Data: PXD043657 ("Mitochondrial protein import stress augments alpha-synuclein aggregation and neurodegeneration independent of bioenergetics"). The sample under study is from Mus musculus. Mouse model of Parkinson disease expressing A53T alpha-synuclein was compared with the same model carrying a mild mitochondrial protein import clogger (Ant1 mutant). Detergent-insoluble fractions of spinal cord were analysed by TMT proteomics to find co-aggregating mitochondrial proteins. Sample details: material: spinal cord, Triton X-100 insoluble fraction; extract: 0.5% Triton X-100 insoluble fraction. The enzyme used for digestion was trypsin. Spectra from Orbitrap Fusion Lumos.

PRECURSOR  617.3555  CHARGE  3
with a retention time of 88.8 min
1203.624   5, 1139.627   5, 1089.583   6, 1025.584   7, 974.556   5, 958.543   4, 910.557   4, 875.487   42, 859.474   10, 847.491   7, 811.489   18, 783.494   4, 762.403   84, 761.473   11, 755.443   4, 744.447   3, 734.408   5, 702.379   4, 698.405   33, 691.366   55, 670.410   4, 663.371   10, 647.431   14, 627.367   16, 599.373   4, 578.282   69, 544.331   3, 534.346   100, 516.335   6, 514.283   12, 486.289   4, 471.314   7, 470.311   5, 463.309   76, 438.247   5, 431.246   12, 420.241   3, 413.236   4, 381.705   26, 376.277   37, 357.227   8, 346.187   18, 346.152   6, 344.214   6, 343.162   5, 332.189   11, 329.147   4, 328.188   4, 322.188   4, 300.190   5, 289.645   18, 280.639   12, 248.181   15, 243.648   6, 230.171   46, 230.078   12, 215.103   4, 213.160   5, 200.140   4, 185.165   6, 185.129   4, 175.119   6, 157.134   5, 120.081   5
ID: [+229.1629]-NSM[+15.9949]IALVDNLASK[+229.1629] [0.99]
Modifications: a TMT 6/10/11-plex tag on the N-terminus, oxidation on M3 and a TMT 6/10/11-plex tag on K13
Intensity explained: 80%
Bonds covered: 12 of 12
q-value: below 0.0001
Source protein: Unconventional myosin-Id (Myo1d, Q5SYD0)
Protein positions: 570-582
Taxon: Mus musculus
Neutral mass: 1849.045 Da
Order taken from the database: none
Peak annotations:
m/z 157.134: int(IA-CO)
m/z 185.129: int(IA)
m/z 185.165: int(LV-CO)
m/z 213.160: int(LV)
m/z 215.103: int(VD)
m/z 230.078: int(DN)
m/z 230.171: intact tag
m/z 328.188: int(LVD)
m/z 329.147: int(VDN)
m/z 343.162: int(DNL)
m/z 344.214: b1
m/z 376.277: y1
m/z 413.236: b2-H2O
m/z 431.246: b2
m/z 463.309: y2
m/z 514.283: b3-CH4SO
m/z 516.335: y3-H2O
m/z 534.346: y3
m/z 578.282: b3
m/z 627.367: b4-CH4SO
m/z 647.431: y4
m/z 663.371: a4
m/z 691.366: b4
m/z 698.405: b5-CH4SO
m/z 734.408: a5
m/z 744.447: y5-NH3
m/z 761.473: y5
m/z 762.403: b5
m/z 811.489: b6-CH4SO
m/z 847.491: a6
m/z 859.474: y6-NH3
m/z 875.487: b6
m/z 910.557: b7-CH4SO
m/z 958.543: y7-NH3
m/z 974.556: b7
m/z 1025.584: b8-CH4SO
m/z 1089.583: b8
m/z 1139.627: b9-CH4SO
m/z 1203.624: b9